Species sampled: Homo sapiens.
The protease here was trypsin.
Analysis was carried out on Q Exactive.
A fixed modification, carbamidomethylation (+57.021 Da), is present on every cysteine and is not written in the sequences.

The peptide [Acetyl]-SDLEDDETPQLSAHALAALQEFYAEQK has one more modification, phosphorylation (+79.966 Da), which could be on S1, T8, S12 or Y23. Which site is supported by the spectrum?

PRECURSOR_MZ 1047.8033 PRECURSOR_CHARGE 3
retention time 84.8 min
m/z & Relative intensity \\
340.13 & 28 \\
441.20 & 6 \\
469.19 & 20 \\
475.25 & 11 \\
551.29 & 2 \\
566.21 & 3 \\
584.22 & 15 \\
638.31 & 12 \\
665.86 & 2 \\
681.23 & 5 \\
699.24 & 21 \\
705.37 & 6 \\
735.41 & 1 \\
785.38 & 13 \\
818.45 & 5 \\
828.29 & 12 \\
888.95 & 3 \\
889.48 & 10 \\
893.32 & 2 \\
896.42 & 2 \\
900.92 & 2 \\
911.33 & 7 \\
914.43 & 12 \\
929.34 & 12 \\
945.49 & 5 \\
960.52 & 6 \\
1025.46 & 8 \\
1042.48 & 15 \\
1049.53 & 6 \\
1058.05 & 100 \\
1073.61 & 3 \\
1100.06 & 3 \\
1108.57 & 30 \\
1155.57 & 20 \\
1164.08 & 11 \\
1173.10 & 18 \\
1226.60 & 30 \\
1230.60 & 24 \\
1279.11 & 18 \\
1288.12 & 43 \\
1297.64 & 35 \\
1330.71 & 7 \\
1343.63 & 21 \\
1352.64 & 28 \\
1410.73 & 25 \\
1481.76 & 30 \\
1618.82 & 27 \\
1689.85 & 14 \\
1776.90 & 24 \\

Evidence: y20^2 at 1108.57, y23^2 at 1288.12 and y24^2 at 1352.64. Fits S1. Does not fit T8. y19^2 at 1058.05, y20^2 at 1108.57 and y23^2 at 1288.12 can be matched with the modification on S1, but not with it on S12. The ions y19^2 at 1058.05, y23^2 at 1288.12 and y11 at 1297.64 fit S1 and not Y23. S1 carries the modification: [Acetyl]-S[Phospho]DLEDDETPQLSAHALAALQEFYAEQK.

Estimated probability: 0.99
Fragment ions:
ion	m/z
y4	475.25
y5	638.31
y6	785.38
y7	914.43
y8	1042.48
y9	1155.57
y10	1226.60
y11	1297.64
y12	1410.73
y13	1481.76
y14	1618.82
y15	1689.85
y16	1776.90
y16^2	888.95
y17^2	945.49
y19^2	1058.05
y20^2	1108.57
y21^2	1173.10
y22^2	1230.60
y23^2	1288.12
y24^2	1352.64
y7-H2O	896.42
y8-NH3	1025.46
y19-NH3^2	1049.53
y20-NH3^2	1100.06
y21-H2O^2	1164.08
y23-H2O^2	1279.11
y24-H2O^2	1343.63
b5-H3PO4	584.22
b6-H3PO4	699.24
b7-H3PO4	828.29
b8-H3PO4	929.34